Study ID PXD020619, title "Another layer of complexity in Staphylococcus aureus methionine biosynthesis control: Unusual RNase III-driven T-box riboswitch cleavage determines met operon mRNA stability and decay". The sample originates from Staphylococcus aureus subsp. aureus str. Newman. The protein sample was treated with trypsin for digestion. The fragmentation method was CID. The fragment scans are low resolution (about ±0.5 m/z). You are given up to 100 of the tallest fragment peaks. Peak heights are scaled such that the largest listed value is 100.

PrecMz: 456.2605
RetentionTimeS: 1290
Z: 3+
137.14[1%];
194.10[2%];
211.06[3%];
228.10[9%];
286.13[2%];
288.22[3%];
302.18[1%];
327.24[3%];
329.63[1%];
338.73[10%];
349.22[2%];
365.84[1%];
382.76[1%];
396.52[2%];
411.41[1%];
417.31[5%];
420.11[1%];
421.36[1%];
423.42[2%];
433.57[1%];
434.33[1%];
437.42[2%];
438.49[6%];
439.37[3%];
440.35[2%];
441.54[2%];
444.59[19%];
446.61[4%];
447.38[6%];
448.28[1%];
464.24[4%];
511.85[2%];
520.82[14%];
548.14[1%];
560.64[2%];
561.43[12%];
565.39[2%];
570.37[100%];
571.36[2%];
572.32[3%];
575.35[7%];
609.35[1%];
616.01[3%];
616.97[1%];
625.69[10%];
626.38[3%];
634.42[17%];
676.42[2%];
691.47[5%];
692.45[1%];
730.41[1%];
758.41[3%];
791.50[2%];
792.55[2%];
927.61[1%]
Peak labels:
m/z 211.06: b2-NH3
m/z 228.10: b2
m/z 288.22: y5^2
m/z 327.24: b3
m/z 338.73: y6^2
m/z 440.35: b4
m/z 464.24: y8^2
m/z 520.82: y9^2
m/z 561.43: y10-H2O^2
m/z 570.37: y10^2
m/z 575.35: y5
m/z 625.69: y11-H2O^2 or y11-NH3^2
m/z 634.42: y11^2
m/z 676.42: y6
m/z 691.47: b6
m/z 692.45: b6 iso1
m/z 791.50: y7
Best hit: VQVIK[+8.0142]DTPEHGK[+8.0142]
Confidence: 99%
Theoretical neutral mass: 1365.7587 Da; Cleavages seen: 7 of 11; Protein match: Probable malate:quinone oxidoreductase 2 (mqo2, P65424); Protein positions: 398-409; Measured neutral mass: 1365.760 Da; Stretches of unproven order: P8-K12